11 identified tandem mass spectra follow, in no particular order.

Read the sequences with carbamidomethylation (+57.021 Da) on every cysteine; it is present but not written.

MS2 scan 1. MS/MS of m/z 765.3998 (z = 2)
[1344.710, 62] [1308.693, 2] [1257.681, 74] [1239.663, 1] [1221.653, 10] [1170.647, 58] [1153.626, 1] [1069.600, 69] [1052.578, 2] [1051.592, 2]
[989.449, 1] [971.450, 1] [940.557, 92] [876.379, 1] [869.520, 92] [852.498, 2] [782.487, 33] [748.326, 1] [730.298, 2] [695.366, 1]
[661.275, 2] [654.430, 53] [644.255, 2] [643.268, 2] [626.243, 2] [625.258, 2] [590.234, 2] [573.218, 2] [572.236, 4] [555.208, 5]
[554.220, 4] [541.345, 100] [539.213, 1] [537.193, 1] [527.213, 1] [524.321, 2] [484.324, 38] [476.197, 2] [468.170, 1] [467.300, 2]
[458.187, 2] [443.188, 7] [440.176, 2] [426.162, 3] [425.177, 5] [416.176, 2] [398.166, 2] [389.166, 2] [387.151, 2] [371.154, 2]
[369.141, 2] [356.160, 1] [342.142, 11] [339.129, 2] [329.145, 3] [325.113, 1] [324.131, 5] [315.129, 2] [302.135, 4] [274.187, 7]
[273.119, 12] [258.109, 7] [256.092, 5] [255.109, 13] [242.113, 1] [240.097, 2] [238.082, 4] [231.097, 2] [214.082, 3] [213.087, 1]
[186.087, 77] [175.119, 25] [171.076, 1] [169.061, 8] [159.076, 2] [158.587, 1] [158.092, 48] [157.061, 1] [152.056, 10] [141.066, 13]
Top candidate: NASSTEASQLGPLVR
P(correct): 99%
Next best: none in contention
Annotation:
y1: 175.119
y2: 274.187
y4: 484.324
y5: 541.345
y6: 654.430
y7: 782.487
y8: 869.520
y9: 940.557
y10: 1069.600
y11: 1170.647
y12: 1257.681
y13: 1344.710
b2: 186.087
b3: 273.119
b7: 661.275
b10: 989.449
y4-NH3: 467.300
y5-NH3: 524.321
y8-NH3: 852.498
y10-H2O: 1051.592
y10-NH3: 1052.578
y11-NH3: 1153.626
y12-H2O: 1239.663
b2-NH3: 169.061
b3-H2O: 255.109
b3-NH3: 256.092
b4-H2O: 342.142
b5-H2O: 443.188
b6-H2O: 572.236
b6-NH3: 573.218
b7-H2O: 643.268
b7-NH3: 644.255
b8-H2O: 730.298
b10-H2O: 971.450
a2: 158.092
AS-H2O internal: 141.066
AS internal: 159.076
TE-H2O internal: 213.087
TE internal: 231.097
TEA internal: 302.135
STEA internal: 389.166
EASQ internal: 416.176

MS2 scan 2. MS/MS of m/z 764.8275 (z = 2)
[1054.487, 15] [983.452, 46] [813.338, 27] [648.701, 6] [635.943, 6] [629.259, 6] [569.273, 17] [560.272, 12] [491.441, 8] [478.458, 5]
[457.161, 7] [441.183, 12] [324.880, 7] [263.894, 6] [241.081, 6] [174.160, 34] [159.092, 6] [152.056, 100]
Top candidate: EETDAGIEDGSMFK
P(correct): 90%
Next best: none in contention
Annotation:
y5: 569.273
y7: 813.338
y9: 983.452
y10: 1054.487
b2-H2O: 241.081
b4-H2O: 457.161

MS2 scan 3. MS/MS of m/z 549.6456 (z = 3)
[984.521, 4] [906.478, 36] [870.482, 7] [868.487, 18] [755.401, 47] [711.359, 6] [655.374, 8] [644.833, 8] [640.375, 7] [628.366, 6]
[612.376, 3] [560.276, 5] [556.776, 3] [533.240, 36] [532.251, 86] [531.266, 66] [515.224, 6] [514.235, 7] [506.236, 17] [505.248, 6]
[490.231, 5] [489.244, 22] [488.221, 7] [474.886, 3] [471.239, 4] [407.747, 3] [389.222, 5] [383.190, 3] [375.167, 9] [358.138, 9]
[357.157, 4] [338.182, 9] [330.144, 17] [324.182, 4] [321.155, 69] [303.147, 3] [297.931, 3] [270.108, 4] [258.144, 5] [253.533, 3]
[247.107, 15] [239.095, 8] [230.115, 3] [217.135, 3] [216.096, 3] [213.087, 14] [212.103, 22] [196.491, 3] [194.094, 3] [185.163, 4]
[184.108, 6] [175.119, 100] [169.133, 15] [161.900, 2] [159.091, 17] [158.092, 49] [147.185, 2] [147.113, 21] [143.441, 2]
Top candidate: RVVEGVHELPGDLVK
P(correct): 90%
Next best: none in contention
Annotation:
y1: 147.113
y6: 628.366
y8: 870.482
b6: 640.375
b7++: 389.222
b8: 906.478
b12++: 644.833

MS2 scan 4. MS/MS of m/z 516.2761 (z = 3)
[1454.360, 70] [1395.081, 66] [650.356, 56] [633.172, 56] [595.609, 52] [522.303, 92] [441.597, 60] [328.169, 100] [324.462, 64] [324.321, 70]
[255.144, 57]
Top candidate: RVHFDIEQFLSR
P(correct): 90%
Next best: none in contention
Annotation:
y4: 522.303
y5: 650.356
b5++: 328.169

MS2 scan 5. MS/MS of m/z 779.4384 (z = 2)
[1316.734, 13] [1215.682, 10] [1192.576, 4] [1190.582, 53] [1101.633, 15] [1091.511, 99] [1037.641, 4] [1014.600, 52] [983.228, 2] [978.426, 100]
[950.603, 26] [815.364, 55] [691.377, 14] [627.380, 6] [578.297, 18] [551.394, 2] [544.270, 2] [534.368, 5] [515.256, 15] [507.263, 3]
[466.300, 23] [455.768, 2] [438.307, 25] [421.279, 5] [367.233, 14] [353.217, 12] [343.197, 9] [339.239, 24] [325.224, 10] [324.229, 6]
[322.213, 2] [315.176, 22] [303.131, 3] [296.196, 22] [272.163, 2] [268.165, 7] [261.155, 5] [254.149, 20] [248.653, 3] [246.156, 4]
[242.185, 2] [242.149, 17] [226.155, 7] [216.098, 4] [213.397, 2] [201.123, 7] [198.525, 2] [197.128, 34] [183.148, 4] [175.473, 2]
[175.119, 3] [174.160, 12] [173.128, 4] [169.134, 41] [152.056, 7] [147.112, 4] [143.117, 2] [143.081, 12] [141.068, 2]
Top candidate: AAVTNSPLIIAM(+15.99)VNK
P(correct): 99%
Next best: none in contention
Annotation:
y1: 147.112
y2: 261.155
y4: 507.263
y5: 578.297
y6: 691.377
y9: 1014.600
y10: 1101.633
y11: 1215.682
y12: 1316.734
b2: 143.081
b3: 242.149
b4: 343.197
b6: 544.270
y6-CH4SO: 627.380
y9-CH4SO: 950.603

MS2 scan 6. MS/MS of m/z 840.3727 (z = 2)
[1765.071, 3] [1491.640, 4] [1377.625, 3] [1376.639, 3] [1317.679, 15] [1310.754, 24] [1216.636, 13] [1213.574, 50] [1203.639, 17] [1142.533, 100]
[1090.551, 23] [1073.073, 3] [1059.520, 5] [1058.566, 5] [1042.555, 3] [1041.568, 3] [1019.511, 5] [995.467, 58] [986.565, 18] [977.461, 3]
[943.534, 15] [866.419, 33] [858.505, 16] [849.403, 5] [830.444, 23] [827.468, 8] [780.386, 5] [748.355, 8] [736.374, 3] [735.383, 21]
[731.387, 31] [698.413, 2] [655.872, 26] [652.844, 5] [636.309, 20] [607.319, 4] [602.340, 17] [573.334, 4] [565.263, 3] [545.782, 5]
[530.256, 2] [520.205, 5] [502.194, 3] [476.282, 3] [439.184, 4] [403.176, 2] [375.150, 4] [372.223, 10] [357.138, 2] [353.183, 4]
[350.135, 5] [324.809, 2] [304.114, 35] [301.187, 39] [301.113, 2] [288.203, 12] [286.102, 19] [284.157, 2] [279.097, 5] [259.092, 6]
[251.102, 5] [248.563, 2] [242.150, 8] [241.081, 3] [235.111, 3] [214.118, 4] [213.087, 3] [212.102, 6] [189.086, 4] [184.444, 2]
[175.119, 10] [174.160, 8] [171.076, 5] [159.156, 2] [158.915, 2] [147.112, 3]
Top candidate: STDYAFEMVCSTLR
P(correct): 99%
Next best: none in contention
Annotation:
y1: 175.119
y2: 288.203
y4: 476.282
y5: 636.309
y6: 735.383
y7: 866.419
y8: 995.467
y9: 1142.533
y10: 1213.574
y11: 1376.639
y12: 1491.640
b2: 189.086
b3: 304.114
y3-NH3: 372.223
y7-NH3: 849.403
y8-H2O: 977.461
b2-H2O: 171.076
b3-H2O: 286.102
b5-H2O: 520.205
DY-CO internal: 251.102
DY internal: 279.097
DYA internal: 350.135

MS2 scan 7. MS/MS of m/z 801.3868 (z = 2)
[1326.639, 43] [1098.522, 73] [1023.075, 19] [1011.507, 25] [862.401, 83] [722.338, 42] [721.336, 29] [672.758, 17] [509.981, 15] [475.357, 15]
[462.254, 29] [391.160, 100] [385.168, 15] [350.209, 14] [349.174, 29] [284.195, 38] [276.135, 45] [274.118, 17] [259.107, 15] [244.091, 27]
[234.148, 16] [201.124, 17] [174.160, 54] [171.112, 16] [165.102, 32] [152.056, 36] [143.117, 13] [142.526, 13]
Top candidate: FQDLSSAYEVLSDK
P(correct): 90%
Next best: none in contention
Annotation:
y3: 349.174
y4: 462.254
y9: 1011.507
y10: 1098.522
y12: 1326.639
b2: 276.135
b3: 391.160
b2-NH3: 259.107
LS internal: 201.124
QD internal: 244.091

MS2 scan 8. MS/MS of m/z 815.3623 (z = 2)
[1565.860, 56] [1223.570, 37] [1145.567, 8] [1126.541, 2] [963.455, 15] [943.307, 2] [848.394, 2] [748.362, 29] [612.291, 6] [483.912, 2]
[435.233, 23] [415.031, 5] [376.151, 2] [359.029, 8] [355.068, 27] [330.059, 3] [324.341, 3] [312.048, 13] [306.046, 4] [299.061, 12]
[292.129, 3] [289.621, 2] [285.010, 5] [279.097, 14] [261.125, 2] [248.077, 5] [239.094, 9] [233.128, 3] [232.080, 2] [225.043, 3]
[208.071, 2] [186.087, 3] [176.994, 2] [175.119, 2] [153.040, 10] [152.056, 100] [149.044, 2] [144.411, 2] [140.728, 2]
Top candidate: GAYDPYSQPTDPYR
P(correct): 90%
Next best: none in contention
Annotation:
y1: 175.119
y3: 435.233
y6: 748.362
y8: 963.455
y10: 1223.570
y10++: 612.291
b3: 292.129
YDP internal: 376.151

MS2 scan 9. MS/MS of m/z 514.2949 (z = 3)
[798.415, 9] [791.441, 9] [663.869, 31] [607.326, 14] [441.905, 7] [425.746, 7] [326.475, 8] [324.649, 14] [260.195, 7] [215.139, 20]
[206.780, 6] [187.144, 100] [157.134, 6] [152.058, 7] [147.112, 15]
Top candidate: TLLNDLARDPTAIK
P(correct): 90%
Next best: none in contention
Annotation:
y1: 147.112
y2: 260.195
y11++: 607.326
y12++: 663.869
b2: 215.139
a2: 187.144

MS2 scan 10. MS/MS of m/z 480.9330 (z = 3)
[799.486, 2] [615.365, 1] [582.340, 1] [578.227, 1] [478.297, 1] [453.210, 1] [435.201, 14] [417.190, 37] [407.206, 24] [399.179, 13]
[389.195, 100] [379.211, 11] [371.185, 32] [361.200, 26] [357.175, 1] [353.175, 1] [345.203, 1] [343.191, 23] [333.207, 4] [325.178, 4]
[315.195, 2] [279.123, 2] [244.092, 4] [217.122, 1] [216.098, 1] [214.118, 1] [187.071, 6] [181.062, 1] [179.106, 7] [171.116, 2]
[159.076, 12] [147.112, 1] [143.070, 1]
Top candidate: DAVNELALHFLAK
P(correct): 90%
Next best: none in contention
Annotation:
y1: 147.112
y4: 478.297
y5: 615.365
y7: 799.486
b2: 187.071
a2: 159.076

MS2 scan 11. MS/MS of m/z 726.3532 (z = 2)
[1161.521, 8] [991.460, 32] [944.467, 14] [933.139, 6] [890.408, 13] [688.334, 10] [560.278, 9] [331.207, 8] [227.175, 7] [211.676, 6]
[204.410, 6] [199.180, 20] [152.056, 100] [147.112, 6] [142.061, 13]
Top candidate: IISM(+15.99)TAMNQDGVR
P(correct): 90%
Next best: none in contention
Annotation:
y3: 331.207
y6: 688.334
y8: 890.408
y9: 991.460
b2: 227.175
y11-CH4SO: 1161.521
a2: 199.180

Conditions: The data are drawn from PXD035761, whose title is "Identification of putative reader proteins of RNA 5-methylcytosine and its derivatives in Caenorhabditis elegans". The sample originates from Caenorhabditis elegans. Whole-worm lysate pulldown with biotinylated modified RNA baits; TCEP reduction, iodoacetamide alkylation, Lys-C/trypsin digestion, C18 desalting; nano RP-LC (50 cm EASY-Spray C18, 4 h gradient) on Q Exactive, DDA top-15 HCD; MaxQuant, iBAQ. Proteins were cut into peptides with trypsin. Measured on Q Exactive. Multiply charged fragments may be listed at their singly charged m/z, since the data were charge-deconvoluted.